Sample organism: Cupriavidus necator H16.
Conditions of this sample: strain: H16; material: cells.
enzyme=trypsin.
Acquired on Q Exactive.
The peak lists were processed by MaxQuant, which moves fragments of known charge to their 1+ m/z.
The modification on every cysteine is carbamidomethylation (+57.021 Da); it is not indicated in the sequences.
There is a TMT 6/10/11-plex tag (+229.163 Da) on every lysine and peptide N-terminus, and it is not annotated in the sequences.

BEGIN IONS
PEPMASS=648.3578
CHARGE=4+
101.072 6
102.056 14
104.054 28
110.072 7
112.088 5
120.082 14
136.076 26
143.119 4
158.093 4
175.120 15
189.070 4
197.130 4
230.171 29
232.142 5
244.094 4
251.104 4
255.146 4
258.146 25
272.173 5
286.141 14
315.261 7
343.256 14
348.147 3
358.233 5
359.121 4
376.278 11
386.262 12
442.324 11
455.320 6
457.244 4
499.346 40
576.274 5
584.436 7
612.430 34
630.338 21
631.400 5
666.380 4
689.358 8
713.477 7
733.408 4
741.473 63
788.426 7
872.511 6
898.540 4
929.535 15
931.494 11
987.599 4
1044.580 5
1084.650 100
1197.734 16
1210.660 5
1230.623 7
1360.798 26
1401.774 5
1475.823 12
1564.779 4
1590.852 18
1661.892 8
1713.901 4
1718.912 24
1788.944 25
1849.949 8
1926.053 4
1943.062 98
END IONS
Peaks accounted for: imm(E) = 102.06, imm(M) = 104.05, imm(R-NH3) = 112.09, imm(F) = 120.08, imm(Y) = 136.08, y1-NH3 = 158.09, y1 = 175.12, internal MG = 189.07, tag ion = 230.17, internal GAD = 244.09, y2-NH3 = 255.15, y2 = 272.17, a1 = 315.26, b1 = 343.26, internal GADD = 359.12, b2 = 442.32, internal PK = 455.32, b3 = 499.35, a4 = 584.44, b4 = 612.43, y5 = 630.34, a5 = 713.48, b5 = 741.47, b6 = 872.51, b7 = 929.54, y6 = 987.60, y7 = 1084.65, y8 = 1197.73, b10 = 1230.62, y9 = 1360.80, y10 = 1475.82, y11 = 1590.85, y12 = 1661.89, y13 = 1718.91, y14 = 1849.95, b14-H2O = 1943.06
Peptide: IVGLEMGADDYLPKPFNPR
Confidence: 99%
Mods: only the fixed ones | Chemical formula: C113[13C]8H190N26[15N]2O32S | Calculated monoisotopic mass: 2589.4031 Da | Precursor mass error: -0.4 ppm | Bond coverage: 16 of 18 | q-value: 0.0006 | Protein match: Response regulator, OmpR-family (ompR, Q0KBM3) | Residues: 93-111 | Species: Cupriavidus necator | Measured neutral mass: 2589.402 Da